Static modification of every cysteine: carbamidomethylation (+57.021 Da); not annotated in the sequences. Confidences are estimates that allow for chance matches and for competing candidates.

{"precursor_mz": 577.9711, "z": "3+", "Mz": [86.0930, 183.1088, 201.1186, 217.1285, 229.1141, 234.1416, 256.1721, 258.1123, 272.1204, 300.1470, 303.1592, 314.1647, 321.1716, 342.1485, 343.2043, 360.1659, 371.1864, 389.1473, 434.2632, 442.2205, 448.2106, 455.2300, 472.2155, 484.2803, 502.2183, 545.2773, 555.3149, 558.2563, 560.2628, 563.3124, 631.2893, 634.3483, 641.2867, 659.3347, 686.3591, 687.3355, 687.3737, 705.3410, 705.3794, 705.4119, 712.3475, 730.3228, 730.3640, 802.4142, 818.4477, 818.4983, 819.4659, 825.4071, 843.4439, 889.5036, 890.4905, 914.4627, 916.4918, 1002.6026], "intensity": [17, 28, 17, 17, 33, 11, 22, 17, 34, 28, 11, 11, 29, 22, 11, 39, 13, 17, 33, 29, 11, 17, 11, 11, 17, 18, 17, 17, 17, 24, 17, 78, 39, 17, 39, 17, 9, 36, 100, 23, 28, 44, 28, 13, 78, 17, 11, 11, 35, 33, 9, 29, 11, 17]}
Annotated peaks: 229.1141 [b2]; 234.1416 [y2]; 258.1123 [internal DAA]; 321.1716 [y3]; 342.1485 [b3-H2O]; 360.1659 [b3]; 434.2632 [y4]; 455.2300 [b4-H2O]; 563.3124 [y5]; 634.3483 [y6]; 641.2867 [b6-H2O]; 687.3737 [y7-H2O]; 705.3794 [y7]; 712.3475 [b7-H2O]; 818.4477 [y8]; 825.4071 [b8-H2O]; 843.4439 [b8]; 889.5036 [y9]; 914.4627 [b9]; 1002.6026 [y10]
Proposed peptide: EVMLDAALALAAEISSK - 99%
Modified residues: none
Calculated monoisotopic mass: 1730.9124 Da
Error: -12.1 ppm
Bonds covered: 11 of 16
Protein match: Delta(3,5)-Delta(2,4)-dienoyl-CoA isomerase, mitochondrial (ECH1, Q13011)
Neutral mass: 1730.891 Da

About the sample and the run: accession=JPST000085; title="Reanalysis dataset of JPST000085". The material is from Homo sapiens. The sample: strain: 585A1 induced pluripotent stem cell line; material: cells. Digestion of the proteins employed trypsin. The experiment used TripleTOF 5600 as its mass spectrometer.